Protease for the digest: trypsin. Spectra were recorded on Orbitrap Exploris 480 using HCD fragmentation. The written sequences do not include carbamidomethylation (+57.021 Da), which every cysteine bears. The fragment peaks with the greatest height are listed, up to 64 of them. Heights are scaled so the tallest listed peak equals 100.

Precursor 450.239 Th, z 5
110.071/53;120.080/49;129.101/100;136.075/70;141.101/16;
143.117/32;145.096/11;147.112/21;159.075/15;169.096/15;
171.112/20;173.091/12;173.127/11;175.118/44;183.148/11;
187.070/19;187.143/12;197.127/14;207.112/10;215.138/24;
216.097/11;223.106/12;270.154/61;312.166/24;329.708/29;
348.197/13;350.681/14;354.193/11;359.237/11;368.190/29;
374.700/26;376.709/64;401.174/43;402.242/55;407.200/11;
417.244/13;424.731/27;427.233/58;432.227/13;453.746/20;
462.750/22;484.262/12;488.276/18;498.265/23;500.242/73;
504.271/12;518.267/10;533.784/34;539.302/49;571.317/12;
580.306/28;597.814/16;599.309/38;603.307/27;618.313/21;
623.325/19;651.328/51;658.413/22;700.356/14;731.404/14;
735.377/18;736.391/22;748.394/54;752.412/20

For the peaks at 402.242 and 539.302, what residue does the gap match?
Taking the difference yields 137.060, in agreement with histidine (H), residue mass 137.059.

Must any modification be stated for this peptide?
No, nothing to report.

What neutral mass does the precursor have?
2246.159 Da, found by subtracting 1.00728 from the m/z and multiplying the difference by 5.

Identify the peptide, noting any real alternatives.
  SDKPIGHLFAAGEATGGVHGAVR [99%]

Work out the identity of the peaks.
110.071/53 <immonium H>;120.080/49 <immonium F>;129.101/100 <none>;136.075/70 <none>;141.101/16 <none>;
143.117/32 <int. IG-CO>;145.096/11 <int. AT-CO>;147.112/21 <none>;159.075/15 <int. TG>;169.096/15 <none>;
171.112/20 <int. IG>;173.091/12 <int. AT>;173.127/11 <none>;175.118/44 <y1+>;183.148/11 <none>;
187.070/19 <int. GE>;187.143/12 <none>;197.127/14 <none>;207.112/10 <none>;215.138/24 <none>;
216.097/11 <int. TGG>;223.106/12 <none>;270.154/61 <y5++>;312.166/24 <none>;329.708/29 <none>;
348.197/13 <y7++>;350.681/14 <none>;354.193/11 <none>;359.237/11 <none>;368.190/29 <b7++>;
374.700/26 <none>;376.709/64 <y8++>;401.174/43 <none>;402.242/55 <y4+>;407.200/11 <none>;
417.244/13 <none>;424.731/27 <b8++>;427.233/58 <y9++>;432.227/13 <none>;453.746/20 <y10-H2O++>;
462.750/22 <y10++>;484.262/12 <none>;488.276/18 <none>;498.265/23 <b9++>;500.242/73 <none>;
504.271/12 <none>;518.267/10 <none>;533.784/34 <b10++>;539.302/49 <y5+>;571.317/12 <none>;
580.306/28 <b6-H2O+>;597.814/16 <b12++>;599.309/38 <none>;603.307/27 <none>;618.313/21 <y14-NH3++>;
623.325/19 <none>;651.328/51 <none>;658.413/22 <none>;700.356/14 <y15++>;731.404/14 <none>;
735.377/18 <b7+>;736.391/22 <none>;748.394/54 <none>;752.412/20 <y8+>